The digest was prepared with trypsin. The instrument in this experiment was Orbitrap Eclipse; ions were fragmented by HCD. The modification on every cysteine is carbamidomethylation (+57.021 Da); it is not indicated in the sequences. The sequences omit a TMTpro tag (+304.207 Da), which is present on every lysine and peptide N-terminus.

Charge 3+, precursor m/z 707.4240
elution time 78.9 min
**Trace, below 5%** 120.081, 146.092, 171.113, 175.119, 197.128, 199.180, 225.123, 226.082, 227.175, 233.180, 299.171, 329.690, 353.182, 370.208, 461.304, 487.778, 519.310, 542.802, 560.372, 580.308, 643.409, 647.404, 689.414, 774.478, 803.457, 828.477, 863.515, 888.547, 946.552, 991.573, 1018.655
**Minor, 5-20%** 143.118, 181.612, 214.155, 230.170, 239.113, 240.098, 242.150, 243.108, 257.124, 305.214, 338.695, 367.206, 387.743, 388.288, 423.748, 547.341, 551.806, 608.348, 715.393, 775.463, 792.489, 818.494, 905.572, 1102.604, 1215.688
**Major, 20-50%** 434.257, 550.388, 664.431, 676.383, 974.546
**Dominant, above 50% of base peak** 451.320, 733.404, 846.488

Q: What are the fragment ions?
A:
ion	m/z
y1	451.320
y2	550.388
y3	664.431
y4	792.489
y5	905.572
y6	1018.655
b1	434.257
b2	547.341
b3	676.383
b4	733.404
b5	846.488
b6	974.546
b7	1102.604
b8	1215.688
y3-NH3	647.404
y4-H2O	774.478
y4-NH3	775.463
y5-NH3	888.547
b4-H2O	715.393
b5-H2O	828.477
a5	818.494
a6	946.552
int. GL-CO	143.118
int. GL	171.113
int. LL-CO	199.180
int. LQ-CO	214.155
int. LL	227.175
int. LQ	242.150
int. QN	243.108
int. QQ	257.124
int. GLQ	299.171
int. LQQ	370.208
intact tag	305.214

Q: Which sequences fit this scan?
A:
- ELEGLQQLLQNVK (high)

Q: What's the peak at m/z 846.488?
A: The ion b5 gives the peak at m/z 846.488; it corresponds to the first 5 residues (ELEGL), charge 1+.

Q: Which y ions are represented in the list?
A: y1, y2, y3, y4, y5 and y6.

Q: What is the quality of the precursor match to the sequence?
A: theoretical_mz=707.4239; error=+0.2 ppm.